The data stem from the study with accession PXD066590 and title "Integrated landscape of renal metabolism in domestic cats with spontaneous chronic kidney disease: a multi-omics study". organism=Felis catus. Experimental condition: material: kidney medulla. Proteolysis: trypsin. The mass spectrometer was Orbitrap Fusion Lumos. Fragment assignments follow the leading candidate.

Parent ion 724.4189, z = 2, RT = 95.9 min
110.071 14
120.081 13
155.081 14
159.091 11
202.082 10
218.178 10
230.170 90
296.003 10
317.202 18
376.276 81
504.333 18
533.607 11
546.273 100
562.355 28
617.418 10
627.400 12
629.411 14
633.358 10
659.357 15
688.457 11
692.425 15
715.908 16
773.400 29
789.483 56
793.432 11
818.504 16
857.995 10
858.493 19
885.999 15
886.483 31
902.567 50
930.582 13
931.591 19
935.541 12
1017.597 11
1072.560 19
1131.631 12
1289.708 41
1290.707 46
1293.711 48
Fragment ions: 159.091 [immonium W], 230.170 [intact tag], 317.202 [b1], 376.276 [y1], 546.273 [b3], 562.355 [y2], 659.357 [b4], 715.908 [p-NH3^2], 773.400 [b6], 789.483 [y5], 858.493 [a7], 886.483 [b7], 902.567 [y6], 1017.597 [y7], 1072.560 [b8], 1131.631 [y8]
Peptide: (tmt)-SNDIGGLWK(tmt) (99%)
Formula: C60[13C]8H108N14[15N]2O18; Monoisotopic mass: 1446.8237 Da; Mass error: -0.3 ppm; Share of listed intensity explained: 59%; Bond coverage: 7 of 8; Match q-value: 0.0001; Precursor neutral mass: 1446.823 Da